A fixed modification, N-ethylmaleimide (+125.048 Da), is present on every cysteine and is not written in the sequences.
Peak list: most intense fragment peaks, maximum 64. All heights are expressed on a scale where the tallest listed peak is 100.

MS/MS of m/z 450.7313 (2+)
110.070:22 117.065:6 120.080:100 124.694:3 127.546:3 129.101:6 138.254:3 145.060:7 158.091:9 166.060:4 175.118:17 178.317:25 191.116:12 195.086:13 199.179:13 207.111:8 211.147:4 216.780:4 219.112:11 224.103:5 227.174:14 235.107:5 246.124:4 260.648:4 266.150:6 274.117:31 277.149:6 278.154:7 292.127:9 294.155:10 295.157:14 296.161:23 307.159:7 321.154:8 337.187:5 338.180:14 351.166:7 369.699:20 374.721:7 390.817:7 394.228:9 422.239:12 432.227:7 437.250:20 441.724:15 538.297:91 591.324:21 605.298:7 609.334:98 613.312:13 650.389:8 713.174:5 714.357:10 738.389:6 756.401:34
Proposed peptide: GSFATVYR, probability 99%
Elemental formula: C41H61N11O12 | Precursor mass error: -2.3 ppm | Bond coverage: 6 of 7 | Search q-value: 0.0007 | Observed mass: 899.448 Da | Order taken from the database: G1-S2
Fragment matches:
- 117.065: a2+
- 120.080: immonium F
- 145.060: b2+
- 158.091: y1-NH3+
- 175.118: y1+
- 191.116: int(FA-CO)
- 207.111: int(SF-CO)
- 219.112: int(FA)
- 235.107: int(SF)
- 260.648: y4-H2O++
- 274.117: b3-H2O+
- 292.127: b3+
- 296.161: y5-H2O++
- 321.154: y2-NH3+
- 338.180: y2+
- 369.699: y6-H2O++
- 437.250: y3+
- 441.724: precursor-H2O++
- 538.297: y4+
- 591.324: y5-H2O+
- 609.334: y5+
- 738.389: y6-H2O+
- 756.401: y6+

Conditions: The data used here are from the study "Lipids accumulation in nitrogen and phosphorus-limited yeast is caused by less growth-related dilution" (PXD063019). Organisms in this study: Yarrowia lipolytica and Rhodotorula toruloides. Experimental condition: strain: IFO0880; material: cells; method: label-free data-dependent acquisition, Orbitrap Fusion Lumos. Proteolysis: trypsin. Fragmentation type: HCD.